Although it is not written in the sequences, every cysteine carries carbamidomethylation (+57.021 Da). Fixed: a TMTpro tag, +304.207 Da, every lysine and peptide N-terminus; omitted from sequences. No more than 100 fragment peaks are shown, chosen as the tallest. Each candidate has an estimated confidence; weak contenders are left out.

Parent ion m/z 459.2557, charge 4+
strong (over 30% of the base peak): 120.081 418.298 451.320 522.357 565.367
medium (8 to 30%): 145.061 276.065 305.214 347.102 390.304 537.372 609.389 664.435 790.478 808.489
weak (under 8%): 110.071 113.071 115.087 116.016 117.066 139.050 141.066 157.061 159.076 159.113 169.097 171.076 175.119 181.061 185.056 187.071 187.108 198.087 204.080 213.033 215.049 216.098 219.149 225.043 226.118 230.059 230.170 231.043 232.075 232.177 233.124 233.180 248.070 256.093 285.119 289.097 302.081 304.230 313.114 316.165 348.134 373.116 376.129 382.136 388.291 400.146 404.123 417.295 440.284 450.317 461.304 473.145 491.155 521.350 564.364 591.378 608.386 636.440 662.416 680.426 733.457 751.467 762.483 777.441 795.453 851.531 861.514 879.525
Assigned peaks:
451.320: y1
522.357: y2
609.389: y3
680.426: y4
795.453: y5
418.298: b1
565.367: b2
664.435: b3
751.467: b4
808.489: b5
879.525: b6
591.378: y3-H2O
662.416: y4-H2O
777.441: y5-H2O
733.457: b4-H2O
790.478: b5-H2O
861.514: b6-H2O
390.304: a1
537.372: a2
636.440: a3
851.531: a6
117.066: internal-SG-CO
141.066: internal-AS-H2O
145.061: internal-SG
159.076: internal-AS
159.113: internal-VS-CO
169.097: internal-VS-H2O
187.071: internal-DA
187.108: internal-VS
198.087: internal-SGA-H2O
204.080: internal-AC-CO
216.098: internal-SGA
232.075: internal-AC
248.070: internal-CD-CO
276.065: internal-CD
289.097: internal-GAC
347.102: internal-ACD
376.129: internal-SGAC
404.123: internal-GACD
120.081: immonium F
305.214: intact tag
Best candidate: LFVSGACDASAK
P(correct): 0.99
Alternatives: none
Modified residues: only the fixed ones; Calculated monoisotopic mass: 1832.9952 Da; Error: -0.8 ppm; Backbone bonds with an ion: 11 of 11; Protein: Guanine nucleotide-binding protein G(I)/G(S)/G(T) subunit beta-1 (Gnb1, P54311); Protein's organism: Rattus norvegicus; Precursor neutral mass: 1832.994 Da; Stretches of unproven order: none

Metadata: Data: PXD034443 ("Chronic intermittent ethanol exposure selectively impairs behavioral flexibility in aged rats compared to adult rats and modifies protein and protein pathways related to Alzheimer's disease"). The origin of the sample is Rattus norvegicus. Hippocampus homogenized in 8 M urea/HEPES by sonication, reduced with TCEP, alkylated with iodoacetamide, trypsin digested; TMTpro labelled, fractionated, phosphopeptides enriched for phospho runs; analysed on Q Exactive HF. Experimental condition: material: hippocampus; time: aged (70 weeks old at start); tmt mix: ethanol gavage and water gavage rats; fraction: 14. The protease used was trypsin. The measurements were made on Q Exactive HF.